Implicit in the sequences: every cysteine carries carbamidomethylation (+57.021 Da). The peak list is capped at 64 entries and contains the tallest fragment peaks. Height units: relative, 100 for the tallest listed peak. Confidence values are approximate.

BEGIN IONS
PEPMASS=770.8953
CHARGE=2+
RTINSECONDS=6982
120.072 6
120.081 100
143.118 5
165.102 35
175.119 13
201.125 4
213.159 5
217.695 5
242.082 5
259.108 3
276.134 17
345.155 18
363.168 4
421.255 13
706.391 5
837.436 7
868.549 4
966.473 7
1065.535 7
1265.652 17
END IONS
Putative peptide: FQSIVEMGLDFVR (very high)
Precursor error: +0.3 ppm; Intensity explained: 79%; Backbone bonds with an ion: 8 of 12; Source protein: ATP synthase subunit a (atpB, A0A2T7WWT8); Residues: 33-45; Precursor neutral mass: 1539.776 Da; Residues the ladder does not order: F1-Q2, G8-D10, F11-V12
Marked peaks:
m/z 120.081: imm. F
m/z 175.119: y1
m/z 201.125: internal-SI
m/z 213.159: internal-IV
m/z 259.108: b2-NH3
m/z 276.134: b2
m/z 345.155: b3-H2O
m/z 363.168: b3
m/z 421.255: y3
m/z 706.391: y6
m/z 837.436: y7
m/z 966.473: y8
m/z 1065.535: y9
m/z 1265.652: y11

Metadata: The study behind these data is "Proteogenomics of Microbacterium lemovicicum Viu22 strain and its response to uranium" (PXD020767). Taxon: Microbacterium sp. LEw-1055. Recorded for this sample: strain: Viu22. Enzyme used for proteolysis: trypsin. The instrument in this experiment was Q Exactive HF.